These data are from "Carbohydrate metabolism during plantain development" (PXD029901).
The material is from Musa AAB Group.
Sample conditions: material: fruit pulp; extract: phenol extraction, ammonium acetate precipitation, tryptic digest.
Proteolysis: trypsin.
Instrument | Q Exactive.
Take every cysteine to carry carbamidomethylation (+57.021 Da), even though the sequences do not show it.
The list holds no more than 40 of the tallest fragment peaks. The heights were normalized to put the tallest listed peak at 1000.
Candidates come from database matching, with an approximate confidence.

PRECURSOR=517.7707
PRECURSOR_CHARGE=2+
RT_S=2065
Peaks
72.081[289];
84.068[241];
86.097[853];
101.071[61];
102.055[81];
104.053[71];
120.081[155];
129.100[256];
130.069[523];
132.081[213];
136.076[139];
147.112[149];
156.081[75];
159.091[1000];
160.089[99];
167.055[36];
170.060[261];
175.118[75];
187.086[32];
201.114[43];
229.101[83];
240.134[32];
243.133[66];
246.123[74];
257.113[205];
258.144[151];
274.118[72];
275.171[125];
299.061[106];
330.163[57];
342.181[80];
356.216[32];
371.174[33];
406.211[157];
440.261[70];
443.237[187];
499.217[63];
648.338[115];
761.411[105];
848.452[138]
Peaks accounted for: 147.11 y1 +K; 275.17 y2 +Q; 406.21 y3 +M; 648.34 y5 +EL; 848.45 y7 +SL; 274.12 b2 +WS; 258.14 y2-17; 246.12 a2; 243.13 int LE; 330.16 int SLE; 356.22 int LEL; 86.10 imm. L/I; 101.07 imm. Q; 102.06 imm. E; 104.05 imm. M; 159.09 imm. W
Ranked matches:
  WSLELMQK (confidence 99%)
PTMs: none; Elemental formula: C47H75N11O13S; Mass error: +0.2 ppm; Matched intensity: 48%; Backbone bonds with an ion: 6 of 7